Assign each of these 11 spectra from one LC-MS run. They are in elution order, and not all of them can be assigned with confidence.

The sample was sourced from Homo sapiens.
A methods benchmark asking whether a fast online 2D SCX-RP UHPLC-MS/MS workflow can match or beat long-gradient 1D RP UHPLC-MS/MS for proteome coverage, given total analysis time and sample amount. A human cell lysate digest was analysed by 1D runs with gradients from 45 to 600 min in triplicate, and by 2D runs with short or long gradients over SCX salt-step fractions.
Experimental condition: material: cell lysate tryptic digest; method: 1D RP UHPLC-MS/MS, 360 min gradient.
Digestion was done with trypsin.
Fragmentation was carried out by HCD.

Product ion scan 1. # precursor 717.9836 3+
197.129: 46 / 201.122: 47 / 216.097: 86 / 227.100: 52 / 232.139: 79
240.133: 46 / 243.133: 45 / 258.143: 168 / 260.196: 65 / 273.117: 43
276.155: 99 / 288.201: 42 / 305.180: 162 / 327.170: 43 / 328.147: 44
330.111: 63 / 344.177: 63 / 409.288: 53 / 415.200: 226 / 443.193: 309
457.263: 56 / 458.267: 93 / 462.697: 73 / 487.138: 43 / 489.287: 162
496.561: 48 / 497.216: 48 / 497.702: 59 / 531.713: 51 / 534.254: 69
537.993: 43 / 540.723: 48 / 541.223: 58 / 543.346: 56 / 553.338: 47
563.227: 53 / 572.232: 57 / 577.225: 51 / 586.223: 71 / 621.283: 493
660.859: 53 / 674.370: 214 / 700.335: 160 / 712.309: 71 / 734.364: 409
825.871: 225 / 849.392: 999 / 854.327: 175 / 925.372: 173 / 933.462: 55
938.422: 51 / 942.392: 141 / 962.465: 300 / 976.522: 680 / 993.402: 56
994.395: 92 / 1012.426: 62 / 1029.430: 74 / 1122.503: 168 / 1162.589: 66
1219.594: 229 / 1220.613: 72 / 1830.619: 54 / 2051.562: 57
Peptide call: QFQGHTDGASC[+57.0215]IDISNDGTK selected as M+1
Certainty: very likely
Backbone bonds with an ion: 9 of 19; Order not fixed by the main ion series: Q1-F2, Q3-A9, N16-D17, G18-K20
Fragment assignments: {"201.12": "internal IS", "216.10": "internal GAS", "305.18": "y3+", "443.19": "b4-H2O+", "462.70": "b9-H2O++", "534.25": "y5+", "586.22": "b11-H2O++", "621.28": "y6+", "734.36": "y7+", "849.39": "y8+", "854.33": "b8-NH3+", "925.37": "b9-NH3+", "938.42": "y18++", "942.39": "b9+", "962.47": "y9+", "994.40": "b19-NH3++", "1012.43": "b10-NH3+", "1029.43": "b10+", "1122.50": "y10+"}

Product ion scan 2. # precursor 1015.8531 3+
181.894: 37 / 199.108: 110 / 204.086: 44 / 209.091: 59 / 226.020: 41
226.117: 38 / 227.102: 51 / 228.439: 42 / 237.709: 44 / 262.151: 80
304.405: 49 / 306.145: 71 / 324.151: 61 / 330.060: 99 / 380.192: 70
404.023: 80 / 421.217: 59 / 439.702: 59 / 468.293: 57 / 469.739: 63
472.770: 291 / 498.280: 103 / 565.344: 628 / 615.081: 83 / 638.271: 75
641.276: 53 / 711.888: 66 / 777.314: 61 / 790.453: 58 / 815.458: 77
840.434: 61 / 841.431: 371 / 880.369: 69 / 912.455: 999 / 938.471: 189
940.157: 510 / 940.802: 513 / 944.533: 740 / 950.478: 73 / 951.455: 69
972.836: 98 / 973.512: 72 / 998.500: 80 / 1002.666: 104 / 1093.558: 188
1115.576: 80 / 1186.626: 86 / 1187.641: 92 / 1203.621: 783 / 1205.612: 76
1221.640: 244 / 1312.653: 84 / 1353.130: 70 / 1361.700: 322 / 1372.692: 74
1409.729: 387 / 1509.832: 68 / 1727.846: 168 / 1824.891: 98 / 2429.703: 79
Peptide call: EPPPPGRQPPPAPPEQADGNAPGPQPPPVR selected as M+1
Certainty: very likely
Backbone bonds with an ion: 11 of 29; Protein: Forkhead box protein C1 (FOXC1, Q12948); Residues: 193-222; Order not fixed by the main ion series: E1-P2, P5-Q8, P9-A12, P13-Q16, A17-D18, G19-A21, P22-G23, P24-Q25, P27-R30
Fragment assignments: {"199.11": "a2+", "209.09": "b2-H2O+", "226.12": "internal QP", "227.10": "b2+", "306.15": "b3-H2O+", "324.15": "b3+", "380.19": "internal PGPQ", "421.22": "b4+", "468.29": "y4+", "469.74": "b9-H2O++", "472.77": "y9++", "565.34": "y5+", "790.45": "y7+", "841.43": "b8-H2O+", "912.46": "y18++", "938.47": "b9-H2O+", "944.53": "y9+", "1093.56": "y22++", "1186.63": "y12+", "1203.62": "b12-H2O+", "1221.64": "b12+", "1312.65": "y26++", "1372.69": "y14+", "1409.73": "y28++"}

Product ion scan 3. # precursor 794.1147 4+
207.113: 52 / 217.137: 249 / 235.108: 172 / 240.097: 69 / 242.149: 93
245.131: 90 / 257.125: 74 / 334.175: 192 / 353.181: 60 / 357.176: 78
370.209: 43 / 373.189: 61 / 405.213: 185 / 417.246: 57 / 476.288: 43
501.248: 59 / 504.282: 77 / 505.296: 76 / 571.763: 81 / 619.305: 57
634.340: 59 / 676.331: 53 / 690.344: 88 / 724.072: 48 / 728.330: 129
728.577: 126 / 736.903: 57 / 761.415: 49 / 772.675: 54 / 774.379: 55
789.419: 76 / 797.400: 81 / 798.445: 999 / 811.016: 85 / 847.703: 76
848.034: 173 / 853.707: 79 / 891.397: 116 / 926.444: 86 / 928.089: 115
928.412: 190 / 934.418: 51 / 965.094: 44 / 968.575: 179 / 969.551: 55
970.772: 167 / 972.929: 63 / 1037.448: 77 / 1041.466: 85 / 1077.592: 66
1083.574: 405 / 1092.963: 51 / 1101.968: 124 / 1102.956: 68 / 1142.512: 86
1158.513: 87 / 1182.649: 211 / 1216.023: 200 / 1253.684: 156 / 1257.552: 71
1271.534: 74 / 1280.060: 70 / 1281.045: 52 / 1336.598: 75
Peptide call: LMQQLQDLEEC[+57.0215]REELDTDEYEETKK selected as M+1
Certainty: very likely
Backbone bonds with an ion: 16 of 24; Protein: Protein LZIC (LZIC, Q8WZA0); Residues: 23-47; Order not fixed by the main ion series: L1-M2, C11-L15, E22-K25
Fragment assignments: {"217.14": "a2+", "245.13": "b2+", "357.18": "internal LQD", "370.21": "internal QQL", "373.19": "b3+", "501.25": "b4+", "505.30": "y4+", "571.76": "y9++", "634.34": "y5+", "772.68": "y18+++", "797.40": "y6+", "811.02": "y19+++", "853.71": "y20+++", "891.40": "y21+++", "926.44": "y7+", "972.93": "y15++", "1037.45": "y16++", "1041.47": "y8+", "1092.96": "y17-H2O++", "1101.97": "y17++", "1142.51": "y9+", "1158.51": "y18++", "1216.02": "y19++", "1257.55": "y10+", "1271.53": "y20-NH3++", "1280.06": "y20++", "1336.60": "y21++"}

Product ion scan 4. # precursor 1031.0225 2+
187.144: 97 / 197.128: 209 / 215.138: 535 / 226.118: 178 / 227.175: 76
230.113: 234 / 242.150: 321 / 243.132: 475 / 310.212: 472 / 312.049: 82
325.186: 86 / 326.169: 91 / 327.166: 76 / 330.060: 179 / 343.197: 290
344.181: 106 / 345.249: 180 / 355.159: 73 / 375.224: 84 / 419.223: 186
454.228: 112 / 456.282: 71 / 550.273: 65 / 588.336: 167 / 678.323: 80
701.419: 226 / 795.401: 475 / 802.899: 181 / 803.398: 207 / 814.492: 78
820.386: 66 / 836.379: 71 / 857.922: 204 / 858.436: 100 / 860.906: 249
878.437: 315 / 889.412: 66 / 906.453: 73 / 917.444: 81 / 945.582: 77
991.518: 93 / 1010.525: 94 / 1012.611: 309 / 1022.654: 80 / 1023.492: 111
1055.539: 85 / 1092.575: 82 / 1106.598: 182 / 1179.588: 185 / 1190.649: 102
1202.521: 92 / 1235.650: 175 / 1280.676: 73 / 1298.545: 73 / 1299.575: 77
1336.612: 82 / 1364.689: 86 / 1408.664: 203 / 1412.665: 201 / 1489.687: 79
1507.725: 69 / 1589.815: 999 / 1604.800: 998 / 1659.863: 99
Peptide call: LTLQPVDNSTISLQMGTNK selected as M+1
Certainty: very likely
Runners-up: LTLQ[+0.9840]PVDNSTISLQMGTNK (long shot)
A deamidated peptide is hard to tell from a heavier isotope of the unmodified one.
Backbone bonds with an ion: 11 of 18; Protein: Calponin-3 (CNN3, Q15417); Residues: 233-251; Order not fixed by the main ion series: L1-T2, L3-Q4, D7-N8, S12-L13, G16-K19
Fragment assignments (top candidate): {"187.14": "a2+", "197.13": "b2-H2O+", "215.14": "b2+", "310.21": "b3-H2O+", "325.19": "internal QPV", "343.20": "internal TLQ", "419.22": "y4+", "456.28": "b4+", "550.27": "y5+", "678.32": "y6+", "802.90": "y15++", "803.40": "y15++ isotope", "857.92": "y16-H2O++", "878.44": "y8+", "991.52": "y9+", "1092.58": "y10+", "1179.59": "y11+", "1408.66": "y13+", "1507.73": "y14+", "1604.80": "y15+"}

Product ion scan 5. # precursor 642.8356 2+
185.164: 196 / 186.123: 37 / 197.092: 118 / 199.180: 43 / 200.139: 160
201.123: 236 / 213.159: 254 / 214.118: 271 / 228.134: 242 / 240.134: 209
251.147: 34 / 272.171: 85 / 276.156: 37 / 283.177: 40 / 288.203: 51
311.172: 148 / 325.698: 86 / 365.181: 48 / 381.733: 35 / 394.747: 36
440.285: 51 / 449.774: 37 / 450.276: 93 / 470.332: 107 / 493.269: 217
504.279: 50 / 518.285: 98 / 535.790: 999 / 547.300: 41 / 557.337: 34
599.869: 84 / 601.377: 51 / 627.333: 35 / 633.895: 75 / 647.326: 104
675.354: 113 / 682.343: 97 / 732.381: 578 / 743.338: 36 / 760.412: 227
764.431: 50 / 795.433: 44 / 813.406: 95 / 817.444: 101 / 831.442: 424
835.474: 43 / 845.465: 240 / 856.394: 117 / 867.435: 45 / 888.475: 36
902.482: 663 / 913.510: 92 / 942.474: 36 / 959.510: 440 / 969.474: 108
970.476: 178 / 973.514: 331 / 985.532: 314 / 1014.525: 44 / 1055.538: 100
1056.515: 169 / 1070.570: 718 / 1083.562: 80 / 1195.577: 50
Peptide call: VNPAAALEELEK selected as M+1
Certainty: likely
Runners-up: VN[+0.9840]PAAALEELEK (long shot)
A deamidated peptide is hard to tell from a heavier isotope of the unmodified one.
Protein: U3 small nucleolar RNA-associated protein 14 homolog A (UTP14A, Q9BVJ6); Residues: 274-285
Fragment assignments (top candidate): {"186.12": "a2+", "197.09": "b2-NH3+", "214.12": "b2+", "240.13": "internal PAA", "276.16": "y2+", "283.18": "a3+", "311.17": "b3+", "365.18": "b4-NH3+", "518.29": "y4+", "535.79": "y10++", "647.33": "y5+", "760.41": "y6+", "831.44": "y7+", "902.48": "y8+", "973.51": "y9+", "1070.57": "y10+"}

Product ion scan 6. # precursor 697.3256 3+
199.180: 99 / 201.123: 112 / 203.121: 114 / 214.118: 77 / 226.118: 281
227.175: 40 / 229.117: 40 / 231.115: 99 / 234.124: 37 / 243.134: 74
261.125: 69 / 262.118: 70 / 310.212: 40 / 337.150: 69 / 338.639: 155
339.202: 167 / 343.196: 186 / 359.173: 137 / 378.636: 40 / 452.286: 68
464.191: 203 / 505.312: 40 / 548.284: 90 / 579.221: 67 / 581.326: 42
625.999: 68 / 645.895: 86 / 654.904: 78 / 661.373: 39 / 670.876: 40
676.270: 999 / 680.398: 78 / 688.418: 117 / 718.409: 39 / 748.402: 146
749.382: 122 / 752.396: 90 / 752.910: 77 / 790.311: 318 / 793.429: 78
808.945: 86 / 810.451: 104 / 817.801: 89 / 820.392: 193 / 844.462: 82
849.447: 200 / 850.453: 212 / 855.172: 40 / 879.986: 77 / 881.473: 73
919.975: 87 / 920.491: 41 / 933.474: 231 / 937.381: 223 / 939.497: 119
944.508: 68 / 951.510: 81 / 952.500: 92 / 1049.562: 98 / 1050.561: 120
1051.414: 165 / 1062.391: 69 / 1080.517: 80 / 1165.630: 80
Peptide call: VMQPQILEVNFNPDC[+57.0215]ER selected as M+1
Certainty: very likely
Runners-up: VMQPQILEVN[+0.9840]FNPDC[+57.0215]ER (long shot)
Backbone bonds with an ion: 10 of 16; Protein: Tubulin--tyrosine ligase-like protein 12 (TTLL12, Q14166); Residues: 598-614; Order not fixed by the main ion series: V1-M2, P4-L7, C15-R17
Fragment assignments (top candidate): {"203.12": "a2+", "231.12": "b2+", "338.64": "y5++", "339.20": "internal PQI", "359.17": "b3+", "452.29": "internal PQIL", "464.19": "y3+", "579.22": "y4+", "581.33": "internal PQILE", "676.27": "y5+", "680.40": "internal PQILEV", "790.31": "y6+", "793.43": "b7-NH3+", "810.45": "b7+", "937.38": "y7+", "939.50": "b8+", "1051.41": "y8+"}

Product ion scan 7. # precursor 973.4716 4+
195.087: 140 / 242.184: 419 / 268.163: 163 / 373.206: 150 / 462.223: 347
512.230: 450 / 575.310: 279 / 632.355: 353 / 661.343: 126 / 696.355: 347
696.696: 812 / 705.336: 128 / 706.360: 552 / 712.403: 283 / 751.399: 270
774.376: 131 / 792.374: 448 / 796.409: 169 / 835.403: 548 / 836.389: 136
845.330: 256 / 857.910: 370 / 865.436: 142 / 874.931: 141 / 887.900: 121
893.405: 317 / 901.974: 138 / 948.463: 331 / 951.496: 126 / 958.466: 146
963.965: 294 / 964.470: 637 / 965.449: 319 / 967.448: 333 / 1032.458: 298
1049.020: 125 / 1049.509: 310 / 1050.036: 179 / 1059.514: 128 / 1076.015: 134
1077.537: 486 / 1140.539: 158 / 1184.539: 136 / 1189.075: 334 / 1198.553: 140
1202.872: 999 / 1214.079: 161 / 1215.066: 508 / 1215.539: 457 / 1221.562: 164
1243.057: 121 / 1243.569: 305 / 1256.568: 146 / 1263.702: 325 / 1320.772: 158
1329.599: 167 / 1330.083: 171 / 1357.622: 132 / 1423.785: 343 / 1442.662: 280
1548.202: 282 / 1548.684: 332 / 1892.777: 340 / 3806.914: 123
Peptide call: [+43.0058]-LKPGEIDPNPETKPARPDPIDMDEDELEMLSEAR
Certainty: very likely
Backbone bonds with an ion: 12 of 33; Protein: Cell division cycle 5-like protein (CDC5L, Q99459); Residues: 123-156; Order not fixed by the main ion series: L1-K2, P3-D7, P8-N9, P10-E11, T12-K13, P14-D18, P19-D25, S31-R34
Fragment assignments: {"268.16": "b2-NH3+", "462.22": "y4+", "512.23": "internal PGEID", "575.31": "y5+", "706.36": "y6+", "796.41": "b7+", "835.40": "y7+", "948.46": "y8+", "1032.46": "y27+++", "1059.51": "y9-H2O+", "1077.54": "y9+", "1202.87": "y32+++", "1215.07": "y21++", "1329.60": "y23++", "1442.66": "y25++", "1548.20": "y27++", "1892.78": "y16+"}

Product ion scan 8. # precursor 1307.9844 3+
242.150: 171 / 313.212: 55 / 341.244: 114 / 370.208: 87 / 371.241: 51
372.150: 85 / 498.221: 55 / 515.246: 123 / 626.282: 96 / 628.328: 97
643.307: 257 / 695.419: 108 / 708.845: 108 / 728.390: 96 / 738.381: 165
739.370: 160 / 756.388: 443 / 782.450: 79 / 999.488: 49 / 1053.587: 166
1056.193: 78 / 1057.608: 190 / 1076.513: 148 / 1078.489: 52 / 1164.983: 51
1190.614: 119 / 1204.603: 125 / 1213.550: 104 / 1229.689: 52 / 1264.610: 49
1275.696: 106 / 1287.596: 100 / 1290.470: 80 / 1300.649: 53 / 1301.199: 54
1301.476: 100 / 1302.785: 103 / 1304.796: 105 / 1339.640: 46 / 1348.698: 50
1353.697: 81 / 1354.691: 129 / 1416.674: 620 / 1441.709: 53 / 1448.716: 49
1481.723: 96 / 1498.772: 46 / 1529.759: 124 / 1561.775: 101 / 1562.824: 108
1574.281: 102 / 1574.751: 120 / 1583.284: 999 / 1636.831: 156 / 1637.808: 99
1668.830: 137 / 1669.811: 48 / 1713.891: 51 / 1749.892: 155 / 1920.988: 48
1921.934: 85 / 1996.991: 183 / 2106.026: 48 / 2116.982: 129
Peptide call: IQQDTGIPEEDQELLQEAGLALIPDKPATQC[+57.0215]ISDGK selected as M+1
Certainty: likely
Runners-up: IQQDTGIPEEDQ[+0.9840]ELLQEAGLALIPDKPATQC[+57.0215]ISDGK (long shot); IQQDTGIPEEDQELLQ[+0.9840]EAGLALIPDKPATQC[+57.0215]ISDGK (long shot)
Protein: Inhibitor of nuclear factor kappa-B kinase subunit beta (IKBKB, O14920); Residues: 340-375
Fragment assignments (top candidate): {"242.15": "b2+", "370.21": "b3+", "372.15": "internal QQD", "626.28": "b6-NH3+", "643.31": "b6+", "708.85": "y13++", "728.39": "a7+", "738.38": "b7-H2O+", "739.37": "b7-NH3+", "756.39": "b7+", "1076.51": "y10+", "1204.60": "y11+", "1416.67": "y13+", "1498.77": "b28-NH3++", "1529.76": "y14+", "1574.28": "y29-H2O++", "1574.75": "y29-NH3++", "1583.28": "y29++", "1713.89": "y16+", "1749.89": "b32-NH3++"}

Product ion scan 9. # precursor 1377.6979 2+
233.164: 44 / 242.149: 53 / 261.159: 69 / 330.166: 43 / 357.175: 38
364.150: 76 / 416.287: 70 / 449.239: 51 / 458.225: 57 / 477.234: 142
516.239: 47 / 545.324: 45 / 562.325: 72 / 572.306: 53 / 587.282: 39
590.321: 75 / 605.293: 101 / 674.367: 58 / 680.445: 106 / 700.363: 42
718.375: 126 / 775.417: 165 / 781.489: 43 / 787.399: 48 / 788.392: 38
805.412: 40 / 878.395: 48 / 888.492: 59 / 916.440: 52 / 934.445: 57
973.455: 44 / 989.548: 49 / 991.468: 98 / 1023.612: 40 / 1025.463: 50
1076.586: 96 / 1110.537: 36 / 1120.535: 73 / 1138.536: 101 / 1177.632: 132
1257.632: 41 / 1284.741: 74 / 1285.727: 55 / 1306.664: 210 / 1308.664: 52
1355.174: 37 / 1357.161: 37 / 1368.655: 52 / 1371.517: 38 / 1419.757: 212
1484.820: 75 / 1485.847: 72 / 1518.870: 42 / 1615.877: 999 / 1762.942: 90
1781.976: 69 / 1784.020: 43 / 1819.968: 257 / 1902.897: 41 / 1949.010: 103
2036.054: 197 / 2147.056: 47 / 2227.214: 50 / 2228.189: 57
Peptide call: IFTDLQSEGFPVIETSTLTEEGVIK selected as M+1
Certainty: very likely
Backbone bonds with an ion: 18 of 24; Protein: GTP-binding protein 4 (GTPBP4, Q9BZE4); Residues: 306-330; Order not fixed by the main ion series: I1-F2, T3-D4, P11-V12, G22-K25
Fragment assignments: {"233.16": "a2+", "242.15": "internal LQ", "261.16": "b2+", "330.17": "internal TDL", "357.18": "internal DLQ", "364.15": "internal FTD", "416.29": "y4+", "449.24": "a4+", "458.23": "internal TDLQ", "477.23": "b4+", "545.32": "y5+", "562.33": "a5+", "572.31": "b5-H2O+", "590.32": "b5+", "674.37": "y6+", "700.36": "b6-H2O+", "718.38": "b6+", "775.42": "y7+", "787.40": "b7-H2O+", "788.39": "b7-NH3+", "805.41": "b7+", "888.49": "y8+", "916.44": "b8-H2O+", "934.45": "b8+", "973.46": "b9-H2O+", "989.55": "y9+", "991.47": "b9+", "1076.59": "y10+", "1110.54": "a10+", "1120.54": "b10-H2O+", "1138.54": "b10+", "1177.63": "y11+", "1306.66": "y12+", "1419.76": "y13+", "1615.88": "y15+", "1762.94": "y16+", "1819.97": "y17+", "1949.01": "y18+", "2036.05": "y19+", "2147.06": "y20-NH3+"}

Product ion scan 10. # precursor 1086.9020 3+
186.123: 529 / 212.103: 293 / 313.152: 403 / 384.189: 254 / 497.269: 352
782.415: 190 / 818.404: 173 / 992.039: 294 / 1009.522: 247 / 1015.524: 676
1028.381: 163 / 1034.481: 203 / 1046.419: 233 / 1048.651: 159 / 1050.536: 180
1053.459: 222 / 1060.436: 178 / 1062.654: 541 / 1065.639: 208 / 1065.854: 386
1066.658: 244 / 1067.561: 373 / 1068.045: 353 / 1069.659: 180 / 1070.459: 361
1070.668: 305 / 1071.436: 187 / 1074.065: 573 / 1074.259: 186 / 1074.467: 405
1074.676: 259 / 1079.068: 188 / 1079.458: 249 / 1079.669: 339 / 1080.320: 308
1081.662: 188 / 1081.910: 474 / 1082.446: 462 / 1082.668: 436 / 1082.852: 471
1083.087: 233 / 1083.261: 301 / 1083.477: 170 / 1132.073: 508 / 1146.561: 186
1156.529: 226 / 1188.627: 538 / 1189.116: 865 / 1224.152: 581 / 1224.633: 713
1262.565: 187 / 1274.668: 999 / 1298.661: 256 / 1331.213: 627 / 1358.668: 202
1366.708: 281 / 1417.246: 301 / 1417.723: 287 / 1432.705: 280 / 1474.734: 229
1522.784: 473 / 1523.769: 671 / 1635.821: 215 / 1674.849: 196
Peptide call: NVPNTALTALENASILTSSLTAEDDRGGSVIK selected as M+1
Certainty: likely
Runners-up: NVPN[+0.9840]TALTALENASILTSSLTAEDDRGGSVIK (long shot)
Protein: Serine/threonine-protein kinase Nek3 (NEK3, P51956); Residues: 366-397
Fragment assignments (top candidate): {"186.12": "a2+", "313.15": "internal PNT", "384.19": "internal PNTA", "497.27": "internal PNTAL", "818.40": "y16++", "1067.56": "y21++", "1132.07": "y22++", "1146.56": "y11+", "1188.63": "y23++", "1224.15": "y24++", "1274.67": "y25++", "1331.21": "y26++", "1366.71": "y27++", "1417.25": "y28++", "1522.78": "y30++", "1635.82": "y16+"}

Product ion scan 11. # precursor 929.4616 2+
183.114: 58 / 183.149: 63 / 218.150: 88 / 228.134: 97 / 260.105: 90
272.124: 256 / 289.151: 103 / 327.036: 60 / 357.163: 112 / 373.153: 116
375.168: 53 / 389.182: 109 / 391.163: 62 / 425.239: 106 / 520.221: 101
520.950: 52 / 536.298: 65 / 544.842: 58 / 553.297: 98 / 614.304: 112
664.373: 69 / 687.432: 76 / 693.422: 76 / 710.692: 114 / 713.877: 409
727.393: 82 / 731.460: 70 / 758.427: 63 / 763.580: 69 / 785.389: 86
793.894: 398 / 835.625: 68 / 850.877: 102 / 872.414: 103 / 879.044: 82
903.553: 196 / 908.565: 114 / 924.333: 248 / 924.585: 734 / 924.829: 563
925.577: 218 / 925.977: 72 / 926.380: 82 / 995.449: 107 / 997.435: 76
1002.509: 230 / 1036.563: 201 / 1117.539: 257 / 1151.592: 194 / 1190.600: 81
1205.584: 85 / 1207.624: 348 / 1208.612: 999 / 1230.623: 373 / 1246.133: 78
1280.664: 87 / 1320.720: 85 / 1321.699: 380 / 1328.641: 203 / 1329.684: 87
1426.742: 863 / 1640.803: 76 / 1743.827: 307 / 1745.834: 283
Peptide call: [+43.0058]-EVC[+57.0215]PVLDQFLC[+57.0215]HVAK
Certainty: near certain
Backbone bonds with an ion: 9 of 14; Protein: Serine/threonine-protein phosphatase 4 regulatory subunit 2 (PPP4R2, Q9NY27); Residues: 20-34; Order not fixed by the main ion series: E1-V2, Q8-F9, C11-V13, A14-K15
Fragment assignments: {"218.15": "y2+", "272.12": "b2+", "425.24": "internal PVLD", "553.30": "internal PVLDQ", "614.30": "y5+", "713.88": "y12++", "727.39": "y6+", "785.39": "y13-NH3++", "793.89": "y13++", "1002.51": "y8+", "1117.54": "y9+", "1230.62": "y10+", "1329.68": "y11+", "1426.74": "y12+"}